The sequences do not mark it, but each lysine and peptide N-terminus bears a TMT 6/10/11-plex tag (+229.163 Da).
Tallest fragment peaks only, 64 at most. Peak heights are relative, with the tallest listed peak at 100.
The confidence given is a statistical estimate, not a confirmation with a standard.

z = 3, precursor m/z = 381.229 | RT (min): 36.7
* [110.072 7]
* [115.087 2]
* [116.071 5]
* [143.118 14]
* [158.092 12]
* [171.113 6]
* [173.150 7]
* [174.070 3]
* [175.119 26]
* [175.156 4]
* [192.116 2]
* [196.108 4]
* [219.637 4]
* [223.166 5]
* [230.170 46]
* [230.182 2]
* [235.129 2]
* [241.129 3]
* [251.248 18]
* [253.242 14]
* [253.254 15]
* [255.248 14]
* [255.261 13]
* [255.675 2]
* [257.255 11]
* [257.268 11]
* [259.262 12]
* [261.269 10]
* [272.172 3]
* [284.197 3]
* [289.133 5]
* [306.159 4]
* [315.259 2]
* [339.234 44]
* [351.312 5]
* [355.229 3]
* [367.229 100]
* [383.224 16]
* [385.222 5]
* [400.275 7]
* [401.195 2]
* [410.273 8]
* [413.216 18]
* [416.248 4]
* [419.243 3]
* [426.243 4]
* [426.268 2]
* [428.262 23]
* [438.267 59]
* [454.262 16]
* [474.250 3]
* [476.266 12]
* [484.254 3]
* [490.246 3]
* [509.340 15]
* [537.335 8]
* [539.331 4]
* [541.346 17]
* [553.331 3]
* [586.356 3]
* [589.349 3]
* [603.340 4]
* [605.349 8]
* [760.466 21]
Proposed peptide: H[Oxidation]AVLGLMR
How sure: tentative
Lower-ranked matches: HAVLGLM[Oxidation]R (doubtful); HAVIGLM[Oxidation]R (doubtful)
Observed mass: 1140.665 Da
Matched peaks (top candidate):
175.119  y1
306.159  y2
419.243  y3
476.266  y4
589.349  y5
383.224  b1
192.116  b1²⁺
454.262  b2
553.331  b3
158.092  y1-NH3
289.133  y2-NH3
355.229  a1
426.268  a2
110.072  imm H
230.170  whole tag

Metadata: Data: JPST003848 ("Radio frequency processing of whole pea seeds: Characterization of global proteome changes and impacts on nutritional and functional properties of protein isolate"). The material is from Lathyrus oleraceus subsp. oleraceus. Sample details: material: seed protein isolate. Protein cleavage by trypsin. Acquisition instrument: Q Exactive.